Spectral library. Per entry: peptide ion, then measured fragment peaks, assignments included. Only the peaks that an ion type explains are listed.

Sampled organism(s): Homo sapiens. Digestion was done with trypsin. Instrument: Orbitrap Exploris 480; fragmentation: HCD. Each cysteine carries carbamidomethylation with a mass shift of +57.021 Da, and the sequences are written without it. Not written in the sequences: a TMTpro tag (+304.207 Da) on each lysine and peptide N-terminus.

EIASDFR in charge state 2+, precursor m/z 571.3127
112.087 3 Imm-R-NH3
120.081 15 Imm-F
158.092 8 y(1)-NH3
175.119 23 y(1)
305.161 11 y(2)-NH3
305.214 3 tag ion
322.187 100 y(2)
406.262 2 a(1)
434.257 12 b(1)
437.214 2 y(3)
519.347 2 a(2)
547.341 7 b(2)
595.284 2 y(5)
618.378 9 b(3)
705.408 2 b(4)
708.367 5 y(6)
820.437 13 b(5)
P(correct): 99%

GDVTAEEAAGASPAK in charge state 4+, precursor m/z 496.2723
173.092 14 int TA
200.103 14 int AAG
201.087 30 int AE
259.092 17 int EE
305.214 32 tag ion
310.208 46 y(3) 2+
330.129 12 int AEE
451.320 100 y(1)
477.262 98 b(2)
522.357 71 y(2)
576.331 51 b(3)
619.409 54 y(3)
659.367 37 b(4)-H2O
677.378 41 b(4)
706.441 14 y(4)
748.416 31 b(5)
877.458 20 b(6)
P(correct): 99%